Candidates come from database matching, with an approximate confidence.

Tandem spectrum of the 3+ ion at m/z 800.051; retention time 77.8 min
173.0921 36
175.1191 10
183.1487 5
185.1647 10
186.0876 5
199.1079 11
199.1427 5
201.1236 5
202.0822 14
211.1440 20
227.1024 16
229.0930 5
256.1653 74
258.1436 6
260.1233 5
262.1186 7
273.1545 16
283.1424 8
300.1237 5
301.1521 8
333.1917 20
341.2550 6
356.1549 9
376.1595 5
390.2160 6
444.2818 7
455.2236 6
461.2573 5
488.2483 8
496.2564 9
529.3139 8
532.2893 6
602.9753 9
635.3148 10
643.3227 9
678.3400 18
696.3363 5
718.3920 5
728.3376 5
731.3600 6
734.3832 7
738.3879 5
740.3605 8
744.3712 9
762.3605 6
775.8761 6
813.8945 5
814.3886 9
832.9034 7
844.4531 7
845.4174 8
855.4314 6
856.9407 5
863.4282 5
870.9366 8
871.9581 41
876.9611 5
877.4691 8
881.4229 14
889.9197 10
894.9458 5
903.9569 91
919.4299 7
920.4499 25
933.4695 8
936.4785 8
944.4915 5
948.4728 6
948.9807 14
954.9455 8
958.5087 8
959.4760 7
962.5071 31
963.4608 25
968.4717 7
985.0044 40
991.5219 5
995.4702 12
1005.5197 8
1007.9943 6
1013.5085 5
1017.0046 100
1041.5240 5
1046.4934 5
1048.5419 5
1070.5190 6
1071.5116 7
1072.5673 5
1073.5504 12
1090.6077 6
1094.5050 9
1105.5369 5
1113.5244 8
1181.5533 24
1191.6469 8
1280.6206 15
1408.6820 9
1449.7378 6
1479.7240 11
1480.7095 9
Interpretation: TASGGVFNNAAQVWNHTFYWK - confident
Formula: C112H152N30O30 | Theoretical neutral mass: 2397.1291 Da | Share of listed intensity explained: 26% | Bond coverage: 16 of 20 | Protein: Superoxide dismutase (Fe/Mn, D8LI17) | Location: 60-80 | Measured neutral mass: 2397.131 Da | Order not shown by the fragments: T1-A2, G4-V6, W20-K21
Marked peaks:
m/z 173.09: b(2)
m/z 963.46: y(15) 2+
m/z 1181.55: y(8)
m/z 333.19: y(2)
m/z 1280.62: y(9)
m/z 202.08: int(SGG)
m/z 881.42: y(6)
m/z 995.47: y(7)
m/z 1479.72: y(11)
m/z 889.92: y(14) 2+
m/z 643.32: y(4)
m/z 496.26: y(3)
m/z 356.15: b(5)-H2O
m/z 1408.68: y(10)
m/z 744.37: y(5)
m/z 301.15: int(SGGV)
m/z 1113.52: y(19) 2+
m/z 740.36: y(11) 2+
m/z 954.95: y(15)-NH3 2+
m/z 919.43: b(10)
m/z 832.90: y(13) 2+
m/z 731.36: y(11)-H2O 2+
m/z 455.22: b(6)-H2O
m/z 775.88: y(12) 2+
m/z 863.43: y(6)-H2O
m/z 696.34: y(10)-NH3 2+
m/z 376.16: int(FNN)
m/z 260.12: b(3)

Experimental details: Sampled organism(s): Ectocarpus siliculosus. Conditions of this sample: strain: Ec32; material: histones from isolated nuclei; extract: acid-extracted histones, SDS-PAGE gel band, protease digest. The proteins underwent trypsin digestion. MS/MS on Q Exactive HF-X, fragmentation by HCD.